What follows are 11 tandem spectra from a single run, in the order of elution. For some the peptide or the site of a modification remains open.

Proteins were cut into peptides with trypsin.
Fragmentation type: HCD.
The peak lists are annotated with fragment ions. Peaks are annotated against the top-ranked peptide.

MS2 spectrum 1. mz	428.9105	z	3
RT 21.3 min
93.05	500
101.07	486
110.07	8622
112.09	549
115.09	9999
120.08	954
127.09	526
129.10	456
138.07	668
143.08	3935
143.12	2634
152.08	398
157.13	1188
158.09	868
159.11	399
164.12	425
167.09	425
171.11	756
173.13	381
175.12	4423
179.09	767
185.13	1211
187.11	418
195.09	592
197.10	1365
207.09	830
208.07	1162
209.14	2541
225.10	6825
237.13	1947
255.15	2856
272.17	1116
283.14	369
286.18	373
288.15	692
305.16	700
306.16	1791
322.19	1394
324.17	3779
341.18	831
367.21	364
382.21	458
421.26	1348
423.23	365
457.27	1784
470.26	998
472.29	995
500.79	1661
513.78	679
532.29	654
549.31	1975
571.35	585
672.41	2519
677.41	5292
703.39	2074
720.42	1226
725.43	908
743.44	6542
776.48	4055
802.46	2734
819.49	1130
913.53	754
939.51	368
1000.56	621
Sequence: unknown

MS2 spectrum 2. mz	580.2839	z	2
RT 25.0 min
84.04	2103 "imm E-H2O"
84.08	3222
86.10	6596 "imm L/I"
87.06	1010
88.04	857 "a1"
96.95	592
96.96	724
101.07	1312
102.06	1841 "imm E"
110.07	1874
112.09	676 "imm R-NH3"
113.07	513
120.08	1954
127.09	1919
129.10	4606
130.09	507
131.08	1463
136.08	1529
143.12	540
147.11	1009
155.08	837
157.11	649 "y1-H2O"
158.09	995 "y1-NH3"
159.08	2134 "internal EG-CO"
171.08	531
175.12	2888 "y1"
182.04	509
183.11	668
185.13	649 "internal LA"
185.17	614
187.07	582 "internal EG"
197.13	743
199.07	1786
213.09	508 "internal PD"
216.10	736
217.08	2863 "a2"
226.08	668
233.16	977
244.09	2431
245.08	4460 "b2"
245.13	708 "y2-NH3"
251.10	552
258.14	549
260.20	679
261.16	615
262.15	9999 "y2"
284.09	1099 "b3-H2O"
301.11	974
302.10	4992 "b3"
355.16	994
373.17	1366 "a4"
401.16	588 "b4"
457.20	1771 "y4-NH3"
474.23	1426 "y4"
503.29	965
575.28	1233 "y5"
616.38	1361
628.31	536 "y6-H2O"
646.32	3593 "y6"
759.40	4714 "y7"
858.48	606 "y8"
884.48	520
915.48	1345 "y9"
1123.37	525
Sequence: N[+0.9840]EGVLATPDSR (0.98)
Share of listed intensity explained: 60%
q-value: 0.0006

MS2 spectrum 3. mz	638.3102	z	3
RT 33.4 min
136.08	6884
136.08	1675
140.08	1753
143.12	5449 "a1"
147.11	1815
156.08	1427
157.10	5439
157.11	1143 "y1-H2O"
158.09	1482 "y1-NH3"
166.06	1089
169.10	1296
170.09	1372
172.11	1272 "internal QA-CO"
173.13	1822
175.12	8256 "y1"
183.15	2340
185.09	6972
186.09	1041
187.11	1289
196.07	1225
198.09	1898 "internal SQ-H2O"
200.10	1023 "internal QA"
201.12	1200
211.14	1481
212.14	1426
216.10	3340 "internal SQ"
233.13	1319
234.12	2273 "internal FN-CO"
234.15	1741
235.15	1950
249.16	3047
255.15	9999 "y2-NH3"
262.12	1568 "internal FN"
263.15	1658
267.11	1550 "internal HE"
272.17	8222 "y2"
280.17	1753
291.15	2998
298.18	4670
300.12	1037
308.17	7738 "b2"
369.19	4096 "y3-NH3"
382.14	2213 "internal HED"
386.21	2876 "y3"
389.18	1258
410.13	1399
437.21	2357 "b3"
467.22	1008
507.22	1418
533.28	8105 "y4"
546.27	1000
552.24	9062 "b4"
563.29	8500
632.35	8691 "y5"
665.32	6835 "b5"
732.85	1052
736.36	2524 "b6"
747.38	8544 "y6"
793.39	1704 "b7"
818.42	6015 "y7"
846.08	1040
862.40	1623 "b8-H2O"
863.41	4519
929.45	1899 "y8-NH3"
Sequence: [+57.0215]-LHEDLAGSSQADVFNPR (0.50); LH[+57.0215]EDLAGSSQADVFNPR (0.25)
The peaks do not settle the modification site.

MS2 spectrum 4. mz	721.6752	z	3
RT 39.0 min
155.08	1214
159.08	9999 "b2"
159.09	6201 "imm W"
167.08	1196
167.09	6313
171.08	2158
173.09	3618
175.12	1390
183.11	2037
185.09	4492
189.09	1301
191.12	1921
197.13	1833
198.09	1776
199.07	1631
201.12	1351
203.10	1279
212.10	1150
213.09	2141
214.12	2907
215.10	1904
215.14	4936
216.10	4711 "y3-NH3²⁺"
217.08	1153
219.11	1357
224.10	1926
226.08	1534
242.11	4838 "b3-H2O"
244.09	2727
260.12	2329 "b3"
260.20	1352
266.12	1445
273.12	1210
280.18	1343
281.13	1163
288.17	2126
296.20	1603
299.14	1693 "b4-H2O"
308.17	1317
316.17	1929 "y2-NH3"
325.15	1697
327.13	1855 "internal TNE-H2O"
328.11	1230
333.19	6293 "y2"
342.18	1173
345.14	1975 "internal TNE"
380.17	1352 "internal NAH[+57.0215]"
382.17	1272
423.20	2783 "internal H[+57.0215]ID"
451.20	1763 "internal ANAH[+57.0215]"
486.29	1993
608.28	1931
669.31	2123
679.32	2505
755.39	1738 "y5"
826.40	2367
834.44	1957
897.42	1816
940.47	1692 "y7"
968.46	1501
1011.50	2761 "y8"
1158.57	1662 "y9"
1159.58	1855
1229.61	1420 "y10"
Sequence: SATGTTNETAAFANAH[+57.0215]IDWK (0.30); SATGTTNETAAFANAHID[+57.0215]WK (0.05)
The peaks do not settle the modification site.

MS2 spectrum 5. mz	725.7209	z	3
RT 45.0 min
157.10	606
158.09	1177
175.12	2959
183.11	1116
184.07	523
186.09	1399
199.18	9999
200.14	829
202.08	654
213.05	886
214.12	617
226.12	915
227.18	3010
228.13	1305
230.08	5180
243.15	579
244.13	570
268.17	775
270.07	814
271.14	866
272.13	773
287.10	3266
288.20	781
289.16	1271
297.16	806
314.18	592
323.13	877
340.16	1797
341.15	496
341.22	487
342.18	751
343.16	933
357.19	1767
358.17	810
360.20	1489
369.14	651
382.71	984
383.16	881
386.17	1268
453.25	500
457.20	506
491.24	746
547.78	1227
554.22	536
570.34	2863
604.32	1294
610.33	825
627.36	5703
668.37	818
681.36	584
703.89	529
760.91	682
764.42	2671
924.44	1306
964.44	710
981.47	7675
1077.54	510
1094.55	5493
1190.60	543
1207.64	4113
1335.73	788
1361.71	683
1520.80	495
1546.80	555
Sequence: not identified

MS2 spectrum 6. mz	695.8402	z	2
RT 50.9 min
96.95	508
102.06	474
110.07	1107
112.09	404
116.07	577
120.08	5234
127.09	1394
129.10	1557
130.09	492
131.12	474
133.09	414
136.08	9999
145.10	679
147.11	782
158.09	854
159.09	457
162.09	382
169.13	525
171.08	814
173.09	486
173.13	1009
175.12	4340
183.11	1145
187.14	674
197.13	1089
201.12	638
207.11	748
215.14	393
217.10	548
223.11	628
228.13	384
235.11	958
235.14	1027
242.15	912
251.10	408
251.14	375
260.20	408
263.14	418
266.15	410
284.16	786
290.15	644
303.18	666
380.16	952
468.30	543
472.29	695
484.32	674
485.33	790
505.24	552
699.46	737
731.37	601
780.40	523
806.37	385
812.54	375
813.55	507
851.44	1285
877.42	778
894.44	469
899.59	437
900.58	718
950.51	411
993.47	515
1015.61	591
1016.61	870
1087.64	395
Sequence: no reliable match

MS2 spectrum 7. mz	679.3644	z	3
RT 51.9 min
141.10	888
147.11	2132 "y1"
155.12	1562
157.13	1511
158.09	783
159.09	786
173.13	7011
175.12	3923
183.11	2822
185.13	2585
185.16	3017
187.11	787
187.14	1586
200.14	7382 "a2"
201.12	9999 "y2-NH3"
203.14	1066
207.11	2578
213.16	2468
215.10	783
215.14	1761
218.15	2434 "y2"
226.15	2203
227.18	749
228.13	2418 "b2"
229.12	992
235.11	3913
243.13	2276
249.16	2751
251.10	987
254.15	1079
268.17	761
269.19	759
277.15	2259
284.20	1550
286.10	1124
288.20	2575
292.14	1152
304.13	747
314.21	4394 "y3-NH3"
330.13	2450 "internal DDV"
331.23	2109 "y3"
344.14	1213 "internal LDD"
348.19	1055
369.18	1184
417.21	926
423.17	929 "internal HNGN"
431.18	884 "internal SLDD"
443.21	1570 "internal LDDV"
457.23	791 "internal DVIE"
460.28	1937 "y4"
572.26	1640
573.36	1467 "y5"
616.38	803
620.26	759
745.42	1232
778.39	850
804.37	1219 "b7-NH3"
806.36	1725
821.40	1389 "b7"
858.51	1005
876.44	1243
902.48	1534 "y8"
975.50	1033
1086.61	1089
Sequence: NIK[+43.0058]HNGNISLDDVIEIAK (0.35)

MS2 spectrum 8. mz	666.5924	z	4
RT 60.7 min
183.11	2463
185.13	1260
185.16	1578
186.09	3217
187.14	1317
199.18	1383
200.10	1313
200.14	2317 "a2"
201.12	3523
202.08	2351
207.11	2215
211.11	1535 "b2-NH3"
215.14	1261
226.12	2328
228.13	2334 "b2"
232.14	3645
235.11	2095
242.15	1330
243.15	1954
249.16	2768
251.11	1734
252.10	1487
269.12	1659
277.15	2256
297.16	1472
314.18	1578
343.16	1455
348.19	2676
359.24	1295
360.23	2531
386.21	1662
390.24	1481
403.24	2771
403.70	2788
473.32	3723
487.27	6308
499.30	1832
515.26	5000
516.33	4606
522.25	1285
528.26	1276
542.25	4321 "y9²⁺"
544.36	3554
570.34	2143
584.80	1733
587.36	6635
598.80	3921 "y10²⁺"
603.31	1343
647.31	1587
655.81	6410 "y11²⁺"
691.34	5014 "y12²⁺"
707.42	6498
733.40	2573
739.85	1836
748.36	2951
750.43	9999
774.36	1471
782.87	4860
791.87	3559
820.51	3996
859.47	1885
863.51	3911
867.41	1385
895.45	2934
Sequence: NIAASADATVIVVGANLLIEAESLDR and a calcium ion in place of two protons (+37.947 Da), position not fixed by the fragments (0.25); YNSNAAAVYRDRIQALADGRPWR (0.05)
The fragments do not clearly separate these candidates.

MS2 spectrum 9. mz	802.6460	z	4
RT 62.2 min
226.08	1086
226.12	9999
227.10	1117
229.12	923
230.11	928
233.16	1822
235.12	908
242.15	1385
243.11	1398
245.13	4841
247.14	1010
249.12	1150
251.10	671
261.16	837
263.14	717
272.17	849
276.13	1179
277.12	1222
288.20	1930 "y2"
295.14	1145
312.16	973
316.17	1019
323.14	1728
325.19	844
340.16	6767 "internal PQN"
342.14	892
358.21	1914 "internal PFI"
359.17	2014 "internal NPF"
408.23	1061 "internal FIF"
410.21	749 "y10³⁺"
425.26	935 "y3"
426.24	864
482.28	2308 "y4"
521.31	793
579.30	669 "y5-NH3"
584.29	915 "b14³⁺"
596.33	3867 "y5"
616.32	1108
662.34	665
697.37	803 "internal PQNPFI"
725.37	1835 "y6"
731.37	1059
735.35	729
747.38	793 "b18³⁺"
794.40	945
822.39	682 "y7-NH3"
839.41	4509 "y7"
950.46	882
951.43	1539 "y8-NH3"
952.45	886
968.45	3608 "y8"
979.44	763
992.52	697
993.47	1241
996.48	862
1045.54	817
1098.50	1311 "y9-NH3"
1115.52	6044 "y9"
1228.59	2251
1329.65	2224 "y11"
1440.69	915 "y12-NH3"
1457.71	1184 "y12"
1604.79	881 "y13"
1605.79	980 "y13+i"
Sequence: SDPQNPFIFKSNK[+100.0160]FQTLFENENGHIR (0.20); SDPQNPFIFK[+100.0160]SNKFQTLFENENGHIR (0.20)
The peaks do not settle the modification site.

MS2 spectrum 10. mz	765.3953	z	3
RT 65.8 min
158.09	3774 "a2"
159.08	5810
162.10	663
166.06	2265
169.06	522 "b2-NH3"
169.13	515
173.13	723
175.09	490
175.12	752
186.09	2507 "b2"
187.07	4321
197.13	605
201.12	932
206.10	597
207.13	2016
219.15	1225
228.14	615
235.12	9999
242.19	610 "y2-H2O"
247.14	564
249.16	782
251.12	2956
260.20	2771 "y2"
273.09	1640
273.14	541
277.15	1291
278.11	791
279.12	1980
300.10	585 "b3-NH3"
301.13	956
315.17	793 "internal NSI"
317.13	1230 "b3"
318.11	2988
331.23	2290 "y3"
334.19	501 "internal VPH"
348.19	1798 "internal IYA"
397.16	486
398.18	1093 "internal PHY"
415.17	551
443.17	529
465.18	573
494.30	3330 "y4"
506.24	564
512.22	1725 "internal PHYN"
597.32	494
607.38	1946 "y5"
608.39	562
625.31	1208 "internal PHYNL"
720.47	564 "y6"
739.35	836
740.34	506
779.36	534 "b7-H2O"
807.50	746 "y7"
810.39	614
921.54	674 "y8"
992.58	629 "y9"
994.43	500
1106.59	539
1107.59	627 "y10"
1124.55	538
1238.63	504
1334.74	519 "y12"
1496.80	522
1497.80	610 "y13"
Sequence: NAMFVPHYNLN[+0.9840]ANSIIYALK (0.40); NAMFVPHYNLN[+0.9840]ANSILYALK (0.40); NAMFVPHYN[+0.9840]LNANSIIYALK (0.10); N[+0.9840]AMFVPHYNLNANSIIYALK (0.05)

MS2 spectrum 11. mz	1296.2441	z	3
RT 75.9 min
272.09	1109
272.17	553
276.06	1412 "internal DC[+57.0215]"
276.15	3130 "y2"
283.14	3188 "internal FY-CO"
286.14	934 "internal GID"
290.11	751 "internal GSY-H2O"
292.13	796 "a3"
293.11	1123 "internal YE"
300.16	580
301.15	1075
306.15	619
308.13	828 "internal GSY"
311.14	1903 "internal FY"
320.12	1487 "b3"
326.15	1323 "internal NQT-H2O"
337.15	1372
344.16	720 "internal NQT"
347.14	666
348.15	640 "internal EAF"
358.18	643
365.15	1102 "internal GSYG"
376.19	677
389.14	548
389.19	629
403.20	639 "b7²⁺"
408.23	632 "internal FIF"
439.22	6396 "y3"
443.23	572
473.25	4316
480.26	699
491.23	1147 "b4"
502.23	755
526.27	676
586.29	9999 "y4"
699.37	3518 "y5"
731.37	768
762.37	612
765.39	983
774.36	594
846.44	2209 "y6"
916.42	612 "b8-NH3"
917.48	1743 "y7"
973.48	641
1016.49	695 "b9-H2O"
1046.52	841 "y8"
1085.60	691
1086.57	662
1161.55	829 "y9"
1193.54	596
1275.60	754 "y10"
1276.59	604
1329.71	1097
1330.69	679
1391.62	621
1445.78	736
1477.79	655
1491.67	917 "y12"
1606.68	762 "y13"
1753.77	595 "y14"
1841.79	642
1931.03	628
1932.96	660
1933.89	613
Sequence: DGFK[+43.0058]SLNQTIFGSYGIDC[+57.0215]SFDTDNDEAFIFYEK (0.40)